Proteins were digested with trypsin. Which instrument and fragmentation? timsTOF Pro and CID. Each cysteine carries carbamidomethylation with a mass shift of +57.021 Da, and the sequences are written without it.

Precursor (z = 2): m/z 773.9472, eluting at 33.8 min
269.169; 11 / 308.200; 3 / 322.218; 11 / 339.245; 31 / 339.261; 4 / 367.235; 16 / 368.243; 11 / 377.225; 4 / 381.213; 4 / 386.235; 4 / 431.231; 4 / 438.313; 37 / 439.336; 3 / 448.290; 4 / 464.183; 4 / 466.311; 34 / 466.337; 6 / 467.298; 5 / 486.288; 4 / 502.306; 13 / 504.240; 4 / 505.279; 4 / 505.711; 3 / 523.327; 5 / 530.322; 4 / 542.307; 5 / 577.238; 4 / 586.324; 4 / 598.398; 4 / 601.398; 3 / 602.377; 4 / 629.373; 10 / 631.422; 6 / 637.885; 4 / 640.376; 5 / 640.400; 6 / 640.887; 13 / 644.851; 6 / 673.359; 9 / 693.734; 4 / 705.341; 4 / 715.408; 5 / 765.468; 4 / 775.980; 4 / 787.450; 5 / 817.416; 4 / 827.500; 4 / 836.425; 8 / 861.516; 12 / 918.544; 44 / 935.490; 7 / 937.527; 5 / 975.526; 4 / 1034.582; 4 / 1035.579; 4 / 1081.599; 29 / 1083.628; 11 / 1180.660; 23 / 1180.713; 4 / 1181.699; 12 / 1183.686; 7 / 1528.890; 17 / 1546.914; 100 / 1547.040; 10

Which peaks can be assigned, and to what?
339.245 → a4
367.235 → b4
438.313 → a5
448.290 → b5-H2O
466.311 → b5
629.373 → b6
631.422 → y6
640.376 → y12++
787.450 → b8
861.516 → y8
918.544 → y9
1081.599 → y10
1180.660 → y11
1546.914 → prec

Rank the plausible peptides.
GPLVVYGTEGSKIVK (prob. 0.99)